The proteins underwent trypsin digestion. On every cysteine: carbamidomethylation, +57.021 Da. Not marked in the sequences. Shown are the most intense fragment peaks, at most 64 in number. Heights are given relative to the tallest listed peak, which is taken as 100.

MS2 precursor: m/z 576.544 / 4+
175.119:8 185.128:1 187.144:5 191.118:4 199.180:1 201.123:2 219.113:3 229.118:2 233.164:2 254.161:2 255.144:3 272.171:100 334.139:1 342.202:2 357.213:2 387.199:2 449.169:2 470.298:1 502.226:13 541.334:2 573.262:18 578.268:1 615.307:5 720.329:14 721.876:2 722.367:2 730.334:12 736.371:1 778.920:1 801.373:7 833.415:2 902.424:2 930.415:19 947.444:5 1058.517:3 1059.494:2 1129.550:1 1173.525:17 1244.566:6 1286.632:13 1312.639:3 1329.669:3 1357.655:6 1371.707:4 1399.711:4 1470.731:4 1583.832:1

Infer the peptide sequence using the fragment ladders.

The 4+ precursor at m/z 576.544 corresponds to a neutral mass of 2302.147 Da.

y series (read from the C-terminus; start 19.018, water plus a proton):
y1 175.119: +156.101 = R
y2 272.171: +97.052 = P
y ion 573.262: +301.091 = a gap that fits D + W (order open)
y ion 720.329: +147.067 = F
y ion 833.415: +113.086 = L/I
Last y -> MH+ (whole peptide): 1469.74 = a stretch of undetermined residues

b series from the N-terminal end, starting value H+ (1.007):
b ion 387.199: +386.192 = a stretch of undetermined residues
b ion 502.226: +115.027 = D
b ion 615.307: +113.081 = L/I
b ion 730.334: +115.027 = D
b ion 801.373: +71.039 = A
b ion 930.415: +129.042 = E
b ion 1058.517: +128.102 = K
b ion 1173.525: +115.008 = D
b ion 1399.711: +226.186 = possibly L/I + L/I
b ion 1470.731: +71.020 = A
b ion 1583.832: +113.101 = L/I

Putting the steps together: <gap 386.192>DLDAEKD<gap 226.186>ALF<gap 301.091>PR. This is not a full sequence. L is written for L/I.

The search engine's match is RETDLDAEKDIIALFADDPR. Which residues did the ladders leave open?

RET weighs 386.191, for the gap of 386.192.
II weighs 226.168, for the gap of 226.186.
ADD weighs 301.091, for the gap of 301.091.
Peptide mass: 2302.144 Da (calculated).

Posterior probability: 0.99
What each peak is: 272.171 = y2, 930.415 = b8, 573.262 = y5, 1173.525 = b10, 720.329 = y6, 1286.632 = b11, 502.226 = b4, 730.334 = b6, 175.119 = y1, 801.373 = b7, 615.307 = b5, 191.118 = int FA-CO, 1470.731 = b13, 1371.707 = a12, 1399.711 = b12, 255.144 = y2-NH3, 1058.517 = b9, 219.113 = int FA, 387.199 = b3, 254.161 = y2-H2O, 449.169 = int FADD, 833.415 = y7, 229.118 = int DL, 342.202 = int DII, 902.424 = a8, 357.213 = int KDI, 201.123 = int DL-CO, 185.128 = int IA, 470.298 = int KDII, 334.139 = int FAD, 1583.832 = b14, 578.268 = b10-H2O++